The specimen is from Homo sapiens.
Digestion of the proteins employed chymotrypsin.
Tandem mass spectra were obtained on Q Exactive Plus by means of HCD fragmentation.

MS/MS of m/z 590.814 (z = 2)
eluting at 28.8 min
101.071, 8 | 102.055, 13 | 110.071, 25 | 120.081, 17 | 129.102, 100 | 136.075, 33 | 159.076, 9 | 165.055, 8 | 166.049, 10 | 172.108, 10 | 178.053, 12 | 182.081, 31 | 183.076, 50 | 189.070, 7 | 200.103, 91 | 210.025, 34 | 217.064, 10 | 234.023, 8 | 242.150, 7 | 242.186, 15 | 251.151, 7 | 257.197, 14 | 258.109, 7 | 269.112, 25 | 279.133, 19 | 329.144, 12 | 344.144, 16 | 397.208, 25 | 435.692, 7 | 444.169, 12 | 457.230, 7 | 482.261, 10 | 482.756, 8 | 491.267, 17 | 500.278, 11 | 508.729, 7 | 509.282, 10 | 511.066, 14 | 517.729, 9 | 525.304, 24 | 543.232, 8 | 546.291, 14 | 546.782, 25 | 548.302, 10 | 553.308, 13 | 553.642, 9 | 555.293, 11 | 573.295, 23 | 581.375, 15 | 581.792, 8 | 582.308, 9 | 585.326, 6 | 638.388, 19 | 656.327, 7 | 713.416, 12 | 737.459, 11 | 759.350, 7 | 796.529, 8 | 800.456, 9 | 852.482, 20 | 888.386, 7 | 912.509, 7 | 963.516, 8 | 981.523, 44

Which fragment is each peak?
182.081 is y1; 269.112 is y2; 397.208 is y3; 525.304 is y4; 638.388 is y5; 737.459 is y6; 852.482 is y7; 981.523 is y8; 491.267 is y8^2+; 555.293 is y9^2+; 200.103 is b2; 329.144 is b3; 444.169 is b4; 543.232 is b5; 656.327 is b6; 912.509 is b8; 500.278 is b9^2+; 963.516 is y8-H2O; 482.261 is y8-H2O^2+; 482.756 is y8-NH3^2+; 546.291 is y9-H2O^2+; 546.782 is y9-NH3^2+; 183.076 is b2-NH3; 172.108 is a2; 582.308 is p-NH3^2+; 242.186 is internal-LK; 257.197 is internal-KK; 258.109 is internal-QQ[Deamidated]; 344.144 is internal-Q[Deamidated]DV; 457.230 is internal-Q[Deamidated]DVL; 101.071 is immonium Q; 136.075 is immonium Y

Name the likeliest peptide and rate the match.
AQQ[Deamidated]DVLKKSY
Reliability: 99%

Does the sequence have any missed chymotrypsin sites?
1, namely after L6.

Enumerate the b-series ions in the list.
b2, b3, b4, b5, b6, b8 and b9.

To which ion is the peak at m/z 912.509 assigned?
At m/z 912.509 the ion is b8, which denotes the first 8 residues (AQQDVLKK), charge 1+.

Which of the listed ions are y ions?
y1, y2, y3, y4, y5, y6, y7, y8 and y9.